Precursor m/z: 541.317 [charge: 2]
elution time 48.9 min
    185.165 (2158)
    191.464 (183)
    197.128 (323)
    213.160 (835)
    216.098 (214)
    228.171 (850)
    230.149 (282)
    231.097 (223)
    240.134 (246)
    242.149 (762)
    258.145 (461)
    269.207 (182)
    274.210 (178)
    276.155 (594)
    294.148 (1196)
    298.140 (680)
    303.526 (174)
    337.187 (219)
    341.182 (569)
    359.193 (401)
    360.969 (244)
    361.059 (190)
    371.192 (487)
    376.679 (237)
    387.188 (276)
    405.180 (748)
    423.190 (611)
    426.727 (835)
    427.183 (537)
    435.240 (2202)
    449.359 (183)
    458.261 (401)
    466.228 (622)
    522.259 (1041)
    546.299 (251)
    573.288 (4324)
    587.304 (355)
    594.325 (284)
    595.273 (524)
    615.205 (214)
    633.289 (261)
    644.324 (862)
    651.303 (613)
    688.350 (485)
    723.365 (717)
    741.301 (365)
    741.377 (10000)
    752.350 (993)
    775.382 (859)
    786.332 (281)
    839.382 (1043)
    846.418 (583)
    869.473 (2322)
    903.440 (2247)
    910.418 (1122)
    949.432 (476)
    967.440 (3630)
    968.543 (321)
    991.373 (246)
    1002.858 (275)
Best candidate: IVKPAPAEEK (99%)
Modified residues: none; Elemental formula: C49H84N12O15; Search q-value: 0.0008; Residues the ladder does not order: P6-E8, E9-K10
What each peak is:
185.165 a2
213.160 b2
228.171 int VK
240.134 int APA
258.145 y2-H2O
276.155 y2
298.140 int PAE
337.187 int PAPA
371.192 y7(2+)
387.188 y3-H2O
426.727 y8-NH3(2+)
427.183 int PAEE
435.240 y8(2+)
466.228 int PAPAE
573.288 y5
595.273 int PAPAEE
644.324 y6
723.365 y7-H2O
741.377 y7
869.473 y8
968.543 y9

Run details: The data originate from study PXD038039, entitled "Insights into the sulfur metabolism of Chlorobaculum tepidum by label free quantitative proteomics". The sample originates from Chlorobaculum tepidum TLS. The sample was digested using trypsin. The experiment used HCD for fragmentation.